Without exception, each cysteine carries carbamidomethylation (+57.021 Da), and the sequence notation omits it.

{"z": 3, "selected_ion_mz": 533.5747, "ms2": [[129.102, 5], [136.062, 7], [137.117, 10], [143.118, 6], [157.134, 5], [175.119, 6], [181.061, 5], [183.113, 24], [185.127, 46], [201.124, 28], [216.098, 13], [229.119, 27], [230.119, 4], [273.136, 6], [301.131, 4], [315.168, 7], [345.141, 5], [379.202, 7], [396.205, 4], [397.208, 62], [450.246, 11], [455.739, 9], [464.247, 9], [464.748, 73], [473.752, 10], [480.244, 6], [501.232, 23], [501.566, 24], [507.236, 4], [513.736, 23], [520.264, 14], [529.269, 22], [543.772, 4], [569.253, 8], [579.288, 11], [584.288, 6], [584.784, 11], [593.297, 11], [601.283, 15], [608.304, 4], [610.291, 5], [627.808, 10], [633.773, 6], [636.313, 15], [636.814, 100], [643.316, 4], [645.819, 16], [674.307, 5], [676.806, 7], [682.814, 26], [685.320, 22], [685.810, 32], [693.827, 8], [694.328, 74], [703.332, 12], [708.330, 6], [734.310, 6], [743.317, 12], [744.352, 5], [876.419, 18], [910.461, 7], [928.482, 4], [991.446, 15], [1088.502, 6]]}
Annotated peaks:
  185.127 y1
  201.124 a2
  216.098 internal SQ
  229.119 b2
  230.119 b2 iso1
  345.141 internal SQE
  379.202 y3-H2O
  397.208 y3
  464.748 y8-H3PO4++
  480.244 y4-H3PO4
  513.736 y8++
  529.269 y9-H3PO4++
  569.253 y9-H2O++
  593.297 y10-H3PO4++
  608.304 y5-H3PO4
  633.773 y10-NH3++
  636.814 y11-H3PO4++
  685.810 y11++
  694.328 y12-H3PO4++
  734.310 y12-H2O++
  743.317 y12++
  876.419 b8-NH3
  928.482 y8-H3PO4
Best hit: LDSQEPGR(+10.01)QT(+79.97)PDR(+10.01) 0.99
Modified residues: a heavy SILAC label on R8, phosphorylation on T10 and a heavy SILAC label on R13
Molecular formula: C48[13C]12H100N13[15N]8O27P
Bonds covered: 5 of 12
Residues the ladder does not order: S3-E5, P6-T10, P11-D12

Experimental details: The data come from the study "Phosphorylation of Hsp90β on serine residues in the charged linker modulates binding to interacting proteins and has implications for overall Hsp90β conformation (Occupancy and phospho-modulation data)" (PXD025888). The sample was sourced from Homo sapiens. Analysis was carried out on Orbitrap Fusion.